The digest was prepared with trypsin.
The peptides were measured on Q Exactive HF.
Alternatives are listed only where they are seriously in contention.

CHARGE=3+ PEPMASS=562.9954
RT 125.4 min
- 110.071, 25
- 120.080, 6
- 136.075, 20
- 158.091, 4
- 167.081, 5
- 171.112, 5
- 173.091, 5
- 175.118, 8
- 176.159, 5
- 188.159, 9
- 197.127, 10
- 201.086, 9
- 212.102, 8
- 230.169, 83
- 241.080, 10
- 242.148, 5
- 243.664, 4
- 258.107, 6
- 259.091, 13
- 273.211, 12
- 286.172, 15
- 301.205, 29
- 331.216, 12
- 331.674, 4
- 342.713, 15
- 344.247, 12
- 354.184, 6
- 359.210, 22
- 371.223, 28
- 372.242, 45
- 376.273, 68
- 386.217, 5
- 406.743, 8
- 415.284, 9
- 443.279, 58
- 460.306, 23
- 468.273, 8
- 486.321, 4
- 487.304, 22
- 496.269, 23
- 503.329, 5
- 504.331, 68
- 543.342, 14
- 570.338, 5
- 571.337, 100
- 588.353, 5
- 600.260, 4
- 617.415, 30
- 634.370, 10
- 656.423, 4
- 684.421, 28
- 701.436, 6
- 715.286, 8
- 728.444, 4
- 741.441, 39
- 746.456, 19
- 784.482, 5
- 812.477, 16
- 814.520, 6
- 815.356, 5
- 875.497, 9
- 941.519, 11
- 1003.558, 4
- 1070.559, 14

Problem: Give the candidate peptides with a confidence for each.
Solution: [TMT6plex]-AAAQLGAEELQK[TMT6plex] - near certain, 99%

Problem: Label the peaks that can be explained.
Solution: 571.337 b4; 230.169 tag ion; 376.273 y1; 504.331 y2; 443.279 b3; 372.242 b2; 741.441 b6; 617.415 y3; 301.205 b1; 684.421 b5; 487.304 y2-NH3; 746.456 y4; 812.477 b7; 1070.559 b9; 543.342 a4; 259.091 int EE; 273.211 a1; 344.247 a2; 941.519 b8; 241.080 int EE-H2O; 201.086 int AE; 415.284 a3; 875.497 y5; 258.107 int GAE; 171.112 int LG; 784.482 a7; 242.148 int QL; 173.091 int AE-CO; 1003.558 y7; 486.321 y2-H2O; 656.423 a5; 728.444 y4-H2O
Likely co-fragmented peptide: [TMT6plex]-ALSSLLVHGNSK[TMT6plex] (3+), giving 588.353 b4; 634.370 y4; 701.436 b5; 814.520 b6